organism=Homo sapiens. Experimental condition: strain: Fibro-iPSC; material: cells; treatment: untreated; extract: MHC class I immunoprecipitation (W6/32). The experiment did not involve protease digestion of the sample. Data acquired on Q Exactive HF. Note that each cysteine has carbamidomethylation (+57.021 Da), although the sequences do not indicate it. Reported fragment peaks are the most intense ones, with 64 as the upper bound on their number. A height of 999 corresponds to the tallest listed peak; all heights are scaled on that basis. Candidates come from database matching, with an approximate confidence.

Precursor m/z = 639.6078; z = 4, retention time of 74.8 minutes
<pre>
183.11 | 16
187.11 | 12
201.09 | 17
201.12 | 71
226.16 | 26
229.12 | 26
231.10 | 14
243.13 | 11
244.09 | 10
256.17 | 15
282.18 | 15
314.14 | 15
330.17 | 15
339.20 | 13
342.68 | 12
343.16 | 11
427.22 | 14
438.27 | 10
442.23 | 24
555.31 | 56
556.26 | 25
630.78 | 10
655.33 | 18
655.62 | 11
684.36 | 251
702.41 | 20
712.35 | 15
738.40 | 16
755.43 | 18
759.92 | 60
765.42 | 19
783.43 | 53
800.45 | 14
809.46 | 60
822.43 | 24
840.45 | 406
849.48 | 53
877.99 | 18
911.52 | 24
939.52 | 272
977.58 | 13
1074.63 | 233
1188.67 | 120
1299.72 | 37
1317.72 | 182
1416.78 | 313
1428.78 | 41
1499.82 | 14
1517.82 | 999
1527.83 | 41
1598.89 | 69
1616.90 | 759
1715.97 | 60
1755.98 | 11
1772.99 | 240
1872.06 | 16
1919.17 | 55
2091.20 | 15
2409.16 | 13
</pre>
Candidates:
* KPSEIEVGVVTVENPKFRILTEA (prob. 0.99)
Chemical formula: C115H191N29O36
Calculated mass: 2554.4007 Da
Matched intensity: 92%
Bond coverage: 15 of 22
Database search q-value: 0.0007
Source protein: Proteasome subunit alpha type-6 (PSMA6, P60900)
Location: 211-233
Protein's organism: Homo sapiens
Neutral mass: 2554.402 Da
Order not shown by the fragments: K1-P2, S3-E4, R18-A23
Fragment assignments: 183.11 int VT-H2O, 201.09 y2-H2O, 201.12 int VT, 226.16 b2, 229.12 int EV, 231.10 int TE, 243.13 int EI, 244.09 int EN, 256.17 int VGV, 314.14 int PSE, 330.17 int SEI, 342.68 b6++, 343.16 int VEN, 427.22 int PSEI, 442.23 b4, 555.31 b5, 556.26 int PSEIE, 655.33 int PSEIEV, 684.36 b6, 702.41 y6, 755.43 a7, 765.42 b7-H2O, 783.43 b7, 800.45 y14-NH3++, 822.43 b8-H2O, 840.45 b8, 849.48 y7, 877.99 y16-H2O++, 911.52 a9, 939.52 b9, 977.58 y8, 1074.63 y9, 1188.67 y10, 1299.72 y11-H2O, 1317.72 y11, 1416.78 y12, 1499.82 y13-H2O, 1517.82 y13, 1598.89 y14-H2O, 1616.90 y14, 1715.97 y15, 1772.99 y16, 1872.06 y17